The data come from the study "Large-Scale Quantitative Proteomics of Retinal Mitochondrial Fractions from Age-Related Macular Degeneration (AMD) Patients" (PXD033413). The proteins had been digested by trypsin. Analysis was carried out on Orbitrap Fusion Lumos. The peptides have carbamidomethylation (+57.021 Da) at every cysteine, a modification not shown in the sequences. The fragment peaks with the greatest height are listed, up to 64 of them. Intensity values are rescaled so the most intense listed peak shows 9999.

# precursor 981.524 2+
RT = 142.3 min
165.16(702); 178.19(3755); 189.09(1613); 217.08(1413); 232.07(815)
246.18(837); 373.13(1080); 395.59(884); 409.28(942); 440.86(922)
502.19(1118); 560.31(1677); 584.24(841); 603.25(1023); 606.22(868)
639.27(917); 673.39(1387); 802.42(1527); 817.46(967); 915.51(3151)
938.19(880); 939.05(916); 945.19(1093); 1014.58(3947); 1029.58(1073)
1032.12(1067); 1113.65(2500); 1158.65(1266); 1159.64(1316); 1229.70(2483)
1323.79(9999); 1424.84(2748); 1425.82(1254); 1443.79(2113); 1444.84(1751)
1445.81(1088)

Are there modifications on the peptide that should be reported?
No, none to report.

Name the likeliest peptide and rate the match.
* SESSFTPLVVIELAQDVK - 99%

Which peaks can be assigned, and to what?
189.09 a2, 217.08 b2, 246.18 y2, 373.13 b4-H2O, 409.28 int. PLVV, 560.31 y5, 639.27 b6, 673.39 y6, 802.42 y7, 915.51 y8, 1014.58 y9, 1113.65 y10, 1323.79 y12, 1424.84 y13

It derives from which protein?
Anoctamin-10 (ANO10, Q9NW15), residues 11 to 28.

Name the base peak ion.
The annotation at m/z 1323.79 is y12, which stands for the last 12 residues (PLVVIELAQDVK), charge 1+.